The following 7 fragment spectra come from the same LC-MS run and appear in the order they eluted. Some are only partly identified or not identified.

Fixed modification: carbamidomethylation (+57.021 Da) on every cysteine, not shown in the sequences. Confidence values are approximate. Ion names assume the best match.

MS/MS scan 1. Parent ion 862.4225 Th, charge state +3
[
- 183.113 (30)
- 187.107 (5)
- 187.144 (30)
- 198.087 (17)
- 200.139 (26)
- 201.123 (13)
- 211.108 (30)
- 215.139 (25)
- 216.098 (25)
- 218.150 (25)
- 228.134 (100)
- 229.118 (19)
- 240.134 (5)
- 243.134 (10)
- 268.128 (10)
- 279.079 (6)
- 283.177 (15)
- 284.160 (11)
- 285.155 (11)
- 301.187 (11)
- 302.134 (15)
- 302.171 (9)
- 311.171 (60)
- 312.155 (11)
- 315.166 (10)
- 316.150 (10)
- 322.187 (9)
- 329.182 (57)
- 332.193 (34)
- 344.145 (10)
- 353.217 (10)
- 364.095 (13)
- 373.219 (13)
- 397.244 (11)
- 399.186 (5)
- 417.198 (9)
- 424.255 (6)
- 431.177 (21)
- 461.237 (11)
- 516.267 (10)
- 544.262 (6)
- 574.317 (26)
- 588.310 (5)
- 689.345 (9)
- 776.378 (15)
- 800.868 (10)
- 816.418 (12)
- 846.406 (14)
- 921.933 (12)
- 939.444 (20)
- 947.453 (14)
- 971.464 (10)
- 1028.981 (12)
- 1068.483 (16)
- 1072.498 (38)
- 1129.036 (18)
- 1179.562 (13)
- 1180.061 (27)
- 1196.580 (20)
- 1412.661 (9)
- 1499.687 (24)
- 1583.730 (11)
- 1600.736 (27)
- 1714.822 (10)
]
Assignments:
b2: 228.134
b3-18: 311.171
b3: 329.182
y19^2: 1072.498
y3: 332.193
internal-TL-28: 187.144
b2-17: 211.108
y14: 1600.736
y21^2 isotope: 1180.061
a2: 200.139
y5: 574.317
internal-NT: 216.098
y2: 218.150
internal-TL: 215.139
y13: 1499.687
internal-SDVE: 431.177
y10: 1196.580
y8: 939.444
internal-VE: 229.118
y20^2: 1129.036
internal-NT-18: 198.087
y9: 1068.483
y7: 776.378
internal-SDV: 302.134
y21^2: 1179.562
y2-17: 201.123
y18^2: 1028.981
y16^2: 921.933
internal-TLS-18: 284.160
a3: 301.187
y4: 461.237
b3-17: 312.155
y14^2: 800.868
internal-LSD: 316.150
internal-EL: 243.134
internal-DVE: 344.145
y3-17: 315.166
y17^2: 971.464
internal-TLSD: 417.198
y6: 689.345
internal-TLS: 302.171
y12: 1412.661
b4-18: 424.255
Leading candidate: INTLSDVELTSSEKEYSDLENAK [99%]
Calculated mass: 2584.2392 Da
Precursor mass error: +2.5 ppm
From protein: Bacterial Ig-like domain-containing protein (RIL182_02304, C7GC62)
Observed mass: 2584.246 Da
Order not fixed by the main ion series: I1-N2, E8-L9, S12-E13, A22-K23

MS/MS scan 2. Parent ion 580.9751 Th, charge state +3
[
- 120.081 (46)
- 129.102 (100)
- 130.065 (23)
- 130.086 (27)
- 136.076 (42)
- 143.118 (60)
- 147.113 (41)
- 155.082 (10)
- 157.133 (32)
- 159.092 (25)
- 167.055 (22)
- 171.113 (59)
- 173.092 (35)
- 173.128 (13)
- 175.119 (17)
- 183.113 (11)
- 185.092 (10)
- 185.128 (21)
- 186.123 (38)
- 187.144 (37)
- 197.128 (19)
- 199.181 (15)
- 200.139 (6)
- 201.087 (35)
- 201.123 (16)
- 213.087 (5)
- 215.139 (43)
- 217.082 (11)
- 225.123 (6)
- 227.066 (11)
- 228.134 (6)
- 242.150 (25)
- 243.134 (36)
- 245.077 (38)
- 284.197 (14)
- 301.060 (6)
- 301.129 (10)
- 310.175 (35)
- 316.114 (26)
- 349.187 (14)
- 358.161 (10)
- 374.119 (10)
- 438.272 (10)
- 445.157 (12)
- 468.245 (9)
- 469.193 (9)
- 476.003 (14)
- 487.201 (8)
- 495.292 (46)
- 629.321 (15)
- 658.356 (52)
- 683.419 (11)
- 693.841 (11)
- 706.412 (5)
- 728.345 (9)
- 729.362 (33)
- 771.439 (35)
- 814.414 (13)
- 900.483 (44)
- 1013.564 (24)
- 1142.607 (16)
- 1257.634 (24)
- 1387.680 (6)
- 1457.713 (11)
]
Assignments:
y1-18: 129.102
a2: 143.118
b2: 171.113
y5: 658.356
y4: 495.292
y7: 900.483
internal-EL-28: 215.139
Imm-Y: 136.076
y1: 147.113
internal-ED: 245.077
internal-GK: 186.123
internal-EL: 243.134
y2: 310.175
internal-AE-28: 173.092
internal-AE: 201.087
y6: 771.439
y12^2: 729.362
internal-IA-28: 157.133
y1-17: 130.086
internal-AED: 316.114
internal-GIA: 242.150
y10: 1257.634
y8: 1013.564
internal-IA: 185.128
y9: 1142.607
y10^2: 629.321
internal-YGK: 349.187
b3: 284.197
y14^2: 814.414
internal-AEDE: 445.157
internal-ED-28: 217.082
internal-ED-18: 227.066
y11^2: 693.841
y12: 1457.713
internal-EDE: 374.119
y3: 438.272
internal-DEL: 358.161
b7: 728.345
internal-EDEL: 487.201
internal-EL-18: 225.123
Leading candidate: LGIAEDELELYGKYK [99%]
Calculated mass: 1739.8982 Da
Precursor mass error: +3.0 ppm
From protein: Formate--tetrahydrofolate ligase (fhs, C7GE64)
Observed mass: 1739.903 Da
Order not fixed by the main ion series: none

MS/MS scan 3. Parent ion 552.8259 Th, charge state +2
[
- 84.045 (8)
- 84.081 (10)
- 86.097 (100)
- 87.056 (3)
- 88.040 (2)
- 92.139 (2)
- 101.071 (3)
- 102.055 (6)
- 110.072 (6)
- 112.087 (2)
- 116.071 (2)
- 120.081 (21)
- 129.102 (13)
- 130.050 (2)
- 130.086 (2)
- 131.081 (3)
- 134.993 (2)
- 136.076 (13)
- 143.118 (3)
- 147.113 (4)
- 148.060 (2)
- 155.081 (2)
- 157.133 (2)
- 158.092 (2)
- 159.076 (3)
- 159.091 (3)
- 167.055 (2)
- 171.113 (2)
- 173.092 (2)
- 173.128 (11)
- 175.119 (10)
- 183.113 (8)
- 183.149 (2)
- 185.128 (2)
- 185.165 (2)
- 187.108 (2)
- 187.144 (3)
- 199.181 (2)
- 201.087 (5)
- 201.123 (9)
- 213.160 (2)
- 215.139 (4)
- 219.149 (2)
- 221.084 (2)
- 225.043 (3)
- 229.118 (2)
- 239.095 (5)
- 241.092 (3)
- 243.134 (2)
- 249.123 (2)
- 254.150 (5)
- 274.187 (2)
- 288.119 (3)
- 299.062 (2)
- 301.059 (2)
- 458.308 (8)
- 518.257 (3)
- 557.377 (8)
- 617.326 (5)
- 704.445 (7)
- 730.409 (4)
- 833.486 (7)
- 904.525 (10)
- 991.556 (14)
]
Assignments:
Imm-L/I: 86.097
Imm-F: 120.081
y9: 991.556
a2: 173.128
y1: 175.119
y8: 904.525
b2: 201.123
y4: 458.308
Imm-E-18: 84.045
y5: 557.377
b2-18: 183.113
y6: 704.445
y7: 833.486
Imm-E: 102.055
b3-18: 254.150
internal-AE: 201.087
internal-SA: 159.076
internal-SA-28: 131.081
internal-GL-28: 143.118
internal-SAE: 288.119
internal-AE-28: 173.092
internal-GL: 171.113
y1-17: 158.092
Imm-R-17: 112.087
Leading candidate: ISAEFVGLLR [99%]
Calculated mass: 1103.6339 Da
Precursor mass error: +3.0 ppm
From protein: ATP synthase subunit delta (atpH, C7G5H6)
Observed mass: 1103.637 Da
Order not fixed by the main ion series: G7-L9

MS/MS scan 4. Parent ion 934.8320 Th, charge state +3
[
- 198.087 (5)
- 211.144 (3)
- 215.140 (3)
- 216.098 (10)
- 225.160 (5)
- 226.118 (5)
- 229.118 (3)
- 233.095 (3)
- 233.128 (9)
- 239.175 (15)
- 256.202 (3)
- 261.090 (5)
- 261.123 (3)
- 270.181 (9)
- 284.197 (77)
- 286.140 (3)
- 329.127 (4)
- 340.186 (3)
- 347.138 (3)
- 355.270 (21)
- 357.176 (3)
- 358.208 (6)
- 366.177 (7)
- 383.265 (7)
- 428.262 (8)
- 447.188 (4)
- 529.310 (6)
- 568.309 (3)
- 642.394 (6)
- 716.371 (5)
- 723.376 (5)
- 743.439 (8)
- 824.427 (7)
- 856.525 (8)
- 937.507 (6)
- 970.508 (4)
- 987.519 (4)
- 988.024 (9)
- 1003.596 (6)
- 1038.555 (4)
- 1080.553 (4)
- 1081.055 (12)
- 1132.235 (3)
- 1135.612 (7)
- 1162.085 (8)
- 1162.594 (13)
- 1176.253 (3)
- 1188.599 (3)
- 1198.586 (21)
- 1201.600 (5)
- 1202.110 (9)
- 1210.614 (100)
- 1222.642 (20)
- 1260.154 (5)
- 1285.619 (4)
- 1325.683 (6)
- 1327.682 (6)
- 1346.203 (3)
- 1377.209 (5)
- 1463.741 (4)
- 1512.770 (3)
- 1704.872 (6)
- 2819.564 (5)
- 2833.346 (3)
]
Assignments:
y22^2: 1210.614
b3: 284.197
a4: 355.270
y11: 1222.642
y21^2 isotope: 1162.594
internal-NT: 216.098
internal-GLV: 270.181
y22-17^2: 1202.110
internal-PY-28: 233.128
y18^2 isotope: 988.024
y4-18: 428.262
y21^2: 1162.085
y7: 824.427
b4: 383.265
y10: 1135.612
y16: 1704.872
y8: 937.507
internal-NT-18: 198.087
internal-PQ: 226.118
y6: 723.376
internal-PYGEIR: 716.371
y23^2: 1260.154
y22-18^2: 1201.600
y20^2: 1080.553
y18^2: 987.519
y9: 1038.555
internal-PYGE: 447.188
internal-PY: 261.123
y10^2: 568.309
internal-SPT: 286.140
a3: 256.202
internal-TL: 215.140
Leading candidate: LGLVPYGEIRPQAADSPTLTYNTIGR [90%]
Calculated mass: 2801.4712 Da
Precursor mass error: +1.1 ppm
Observed mass: 2801.474 Da
Order not fixed by the main ion series: L1-L3, G7-E8, I9-R10, P11-D15, Y21-R26

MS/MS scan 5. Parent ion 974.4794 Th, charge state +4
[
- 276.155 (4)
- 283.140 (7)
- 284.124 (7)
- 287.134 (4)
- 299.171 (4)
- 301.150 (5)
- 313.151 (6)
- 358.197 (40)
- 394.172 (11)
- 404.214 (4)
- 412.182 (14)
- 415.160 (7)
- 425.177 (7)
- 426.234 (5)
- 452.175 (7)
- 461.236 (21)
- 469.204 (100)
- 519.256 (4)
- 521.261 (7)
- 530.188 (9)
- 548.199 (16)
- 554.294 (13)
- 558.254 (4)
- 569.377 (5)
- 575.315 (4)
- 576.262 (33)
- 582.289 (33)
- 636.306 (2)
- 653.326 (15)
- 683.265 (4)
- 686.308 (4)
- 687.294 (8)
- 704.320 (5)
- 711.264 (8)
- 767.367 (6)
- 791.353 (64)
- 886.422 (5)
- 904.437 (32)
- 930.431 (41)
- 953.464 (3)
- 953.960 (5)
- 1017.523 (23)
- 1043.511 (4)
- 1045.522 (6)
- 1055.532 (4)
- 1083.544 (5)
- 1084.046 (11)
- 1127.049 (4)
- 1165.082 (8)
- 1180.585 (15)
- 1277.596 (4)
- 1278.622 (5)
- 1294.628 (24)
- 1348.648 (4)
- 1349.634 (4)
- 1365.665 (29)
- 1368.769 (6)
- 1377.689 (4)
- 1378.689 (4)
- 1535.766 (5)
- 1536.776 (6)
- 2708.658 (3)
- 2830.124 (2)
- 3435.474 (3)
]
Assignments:
b5: 548.199
y19^2 isotope: 1084.046
b5-18: 530.188
b6: 711.264
y20^2: 1165.082
b4-18: 415.160
y12: 1368.769
y22^2: 1278.622
y19^2: 1083.544
y5: 569.377
y24^2: 1377.689
a6: 683.265
Leading candidate: (pyro)-QYGTDYISVMPTNLYGPNDNYHPEHSHVLPALIR [60%]; else other [40%]
Observed mass: 3893.888 Da

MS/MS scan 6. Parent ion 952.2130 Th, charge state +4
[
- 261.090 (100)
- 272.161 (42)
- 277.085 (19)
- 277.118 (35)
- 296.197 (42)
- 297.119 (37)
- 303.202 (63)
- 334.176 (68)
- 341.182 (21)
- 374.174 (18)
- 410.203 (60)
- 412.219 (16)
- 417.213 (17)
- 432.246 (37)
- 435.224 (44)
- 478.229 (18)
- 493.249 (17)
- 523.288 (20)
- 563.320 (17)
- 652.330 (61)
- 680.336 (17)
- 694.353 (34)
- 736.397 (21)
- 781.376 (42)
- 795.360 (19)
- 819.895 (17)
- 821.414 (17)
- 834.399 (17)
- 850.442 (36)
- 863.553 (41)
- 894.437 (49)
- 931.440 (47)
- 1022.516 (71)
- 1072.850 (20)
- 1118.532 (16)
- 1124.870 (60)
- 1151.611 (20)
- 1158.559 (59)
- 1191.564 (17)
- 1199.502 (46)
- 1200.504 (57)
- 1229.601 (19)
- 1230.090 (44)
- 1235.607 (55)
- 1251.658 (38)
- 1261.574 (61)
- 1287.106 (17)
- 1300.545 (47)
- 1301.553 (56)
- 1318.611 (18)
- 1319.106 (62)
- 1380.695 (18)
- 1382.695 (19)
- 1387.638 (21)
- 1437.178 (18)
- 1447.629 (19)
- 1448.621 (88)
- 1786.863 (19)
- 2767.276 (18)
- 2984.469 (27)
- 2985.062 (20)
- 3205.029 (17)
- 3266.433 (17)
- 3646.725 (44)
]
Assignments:
y10: 1022.516
b3: 334.176
y3: 303.202
y22^2: 1261.574
y6: 652.330
b4: 435.224
internal-GIT: 272.161
y7: 781.376
y12: 1251.658
y4: 432.246
y23^2: 1318.611
b24-17: 2767.276
y13: 1380.695
b4-18: 417.213
y15^2: 819.895
b8: 821.414
Leading candidate: YGITGVTEIVHNPSYEM(ox)LFEEETKAGLEGYEVGK [90%]
Calculated mass: 3804.8080 Da
Precursor mass error: +3.9 ppm
From protein: Phosphoenolpyruvate carboxykinase (ATP) (pckA, C7GDF5)
Observed mass: 3804.823 Da
Order not fixed by the main ion series: Y1-I3, G5-E8, I9-H11, P13-F19, T23-K24, A25-L27, G29-Y30, V32-K34

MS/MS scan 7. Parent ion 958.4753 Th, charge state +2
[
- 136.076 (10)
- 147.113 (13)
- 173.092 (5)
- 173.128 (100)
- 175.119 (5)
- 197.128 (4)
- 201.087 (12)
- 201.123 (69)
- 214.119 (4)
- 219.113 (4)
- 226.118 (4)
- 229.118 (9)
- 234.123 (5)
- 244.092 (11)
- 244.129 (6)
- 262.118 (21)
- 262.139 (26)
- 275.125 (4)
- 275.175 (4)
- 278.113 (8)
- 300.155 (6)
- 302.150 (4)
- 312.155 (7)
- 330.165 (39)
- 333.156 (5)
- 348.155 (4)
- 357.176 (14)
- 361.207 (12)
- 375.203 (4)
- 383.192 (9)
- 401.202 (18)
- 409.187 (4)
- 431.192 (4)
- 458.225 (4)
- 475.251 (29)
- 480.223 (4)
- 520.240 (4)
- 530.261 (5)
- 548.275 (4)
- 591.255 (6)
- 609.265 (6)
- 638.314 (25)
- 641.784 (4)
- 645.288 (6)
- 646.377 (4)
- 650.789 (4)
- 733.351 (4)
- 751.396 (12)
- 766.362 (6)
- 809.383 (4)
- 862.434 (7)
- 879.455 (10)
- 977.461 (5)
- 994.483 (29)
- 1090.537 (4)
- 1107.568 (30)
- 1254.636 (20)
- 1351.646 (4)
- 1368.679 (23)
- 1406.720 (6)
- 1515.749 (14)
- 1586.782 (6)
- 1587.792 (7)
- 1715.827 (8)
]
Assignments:
a2: 173.128
b2: 201.123
b3: 330.165
y9: 1107.568
y8: 994.483
y4: 475.251
y2: 262.139
y5: 638.314
y11: 1368.679
internal-FN: 262.118
y10: 1254.636
b4: 401.202
internal-IDQ: 357.176
y12: 1515.749
y1: 147.113
internal-EA: 201.087
y3: 361.207
y6: 751.396
internal-DQ: 244.092
y7: 879.455
Imm-Y: 136.076
internal-VE: 229.118
b4-18: 383.192
internal-YN: 278.113
y14: 1715.827
b3-18: 312.155
y7-17: 862.434
y13 isotope: 1587.792
internal-VEA: 300.155
b6-17: 645.288
y2-18: 244.129
y13: 1586.782
internal-FN-28: 234.123
internal-EA-28: 173.092
b5-18: 530.261
y8-17: 977.461
internal-AFN: 333.156
internal-NV: 214.119
internal-EAF: 348.155
internal-DQLY: 520.240
b5: 548.275
y4-17: 458.225
y11-17: 1351.646
b7: 809.383
internal-FNF: 409.187
y9-17: 1090.537
internal-AFNF: 480.223
internal-NFI: 375.203
internal-AF: 219.113
Leading candidate: TVEAFNFIDQLYNVDK [99%]
Calculated mass: 1914.9363 Da
Precursor mass error: -0.2 ppm
From protein: ABC transporter, solute-binding protein (RIL182_01477, C7GF55)
Observed mass: 1914.936 Da
Order not fixed by the main ion series: T1-V2

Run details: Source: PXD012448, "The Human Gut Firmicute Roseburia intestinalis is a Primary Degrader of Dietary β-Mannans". Source species: Roseburia intestinalis L1-82. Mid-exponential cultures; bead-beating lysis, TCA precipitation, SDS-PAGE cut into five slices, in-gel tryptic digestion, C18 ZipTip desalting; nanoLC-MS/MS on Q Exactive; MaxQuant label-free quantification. Proteins were subjected to digestion with trypsin. Spectra from Q Exactive, fragmentation method HCD.